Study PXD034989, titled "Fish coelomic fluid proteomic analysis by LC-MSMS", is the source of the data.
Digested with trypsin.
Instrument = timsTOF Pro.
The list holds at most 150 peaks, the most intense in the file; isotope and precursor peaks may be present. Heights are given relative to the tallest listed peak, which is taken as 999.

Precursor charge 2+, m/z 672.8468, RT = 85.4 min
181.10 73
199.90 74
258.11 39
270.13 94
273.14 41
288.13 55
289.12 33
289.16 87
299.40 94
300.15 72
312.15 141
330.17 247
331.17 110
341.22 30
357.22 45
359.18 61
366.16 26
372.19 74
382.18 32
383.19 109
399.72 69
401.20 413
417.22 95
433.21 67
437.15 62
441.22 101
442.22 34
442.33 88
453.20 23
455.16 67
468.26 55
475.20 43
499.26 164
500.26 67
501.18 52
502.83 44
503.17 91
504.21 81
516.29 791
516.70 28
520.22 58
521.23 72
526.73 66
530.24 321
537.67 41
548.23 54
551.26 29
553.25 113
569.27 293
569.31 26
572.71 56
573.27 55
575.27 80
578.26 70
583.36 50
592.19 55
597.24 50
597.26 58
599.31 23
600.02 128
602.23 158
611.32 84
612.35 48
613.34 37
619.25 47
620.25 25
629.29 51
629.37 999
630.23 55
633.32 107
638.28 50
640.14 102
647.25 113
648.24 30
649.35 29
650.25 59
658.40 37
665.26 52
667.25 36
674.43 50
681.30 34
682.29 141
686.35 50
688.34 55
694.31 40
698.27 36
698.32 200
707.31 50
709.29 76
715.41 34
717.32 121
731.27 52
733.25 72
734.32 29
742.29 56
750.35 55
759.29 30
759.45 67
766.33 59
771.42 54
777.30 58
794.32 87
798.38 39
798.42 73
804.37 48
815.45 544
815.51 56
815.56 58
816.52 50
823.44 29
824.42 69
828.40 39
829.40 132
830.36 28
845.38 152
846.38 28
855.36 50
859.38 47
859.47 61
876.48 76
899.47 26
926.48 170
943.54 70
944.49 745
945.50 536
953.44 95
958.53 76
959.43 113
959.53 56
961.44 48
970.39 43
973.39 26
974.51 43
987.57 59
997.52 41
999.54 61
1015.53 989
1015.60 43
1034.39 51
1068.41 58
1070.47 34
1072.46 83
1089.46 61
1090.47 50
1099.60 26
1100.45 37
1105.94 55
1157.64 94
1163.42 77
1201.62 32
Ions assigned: 417.22 -> y3 +QNR, 516.29 -> y4 +V, 629.37 -> y5 +L, 815.45 -> y6 +W, 944.49 -> y7 +E, 1015.53 -> y8 +A, 1201.62 -> y10 +SV, 330.17 -> b3 +(ac)-TSV, 401.20 -> b4 +A, 530.24 -> b5 +E, 829.40 -> b7 +WL, 499.26 -> y4-NH3, 612.35 -> y5-NH3, 798.42 -> y6-NH3, 399.72 -> y6-NH3++, 926.48 -> y7-H2O, 997.52 -> y8-H2O, 312.15 -> b3-H2O, 383.19 -> b4-H2O, 698.32 -> b6-H2O, 300.15 -> int VAE, 341.22 -> int LVQ, 331.17 -> b3 isotope, 500.26 -> y4-NH3 isotope, 945.50 -> y7 isotope
Top candidate: (ac)-TSVAEWLVQNR - high
Modifications: acetylation on the N-terminus | Chemical formula: C59H93N17O19 | Calculated mass: 1343.6834 Da | Precursor mass error: -3.2 ppm | Share of listed intensity explained: 48% | Backbone bonds with an ion: 7 of 10 | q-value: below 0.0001 | Observed mass: 1343.679 Da | Residues whose order the peaks leave open: S2-V3, Q9-R11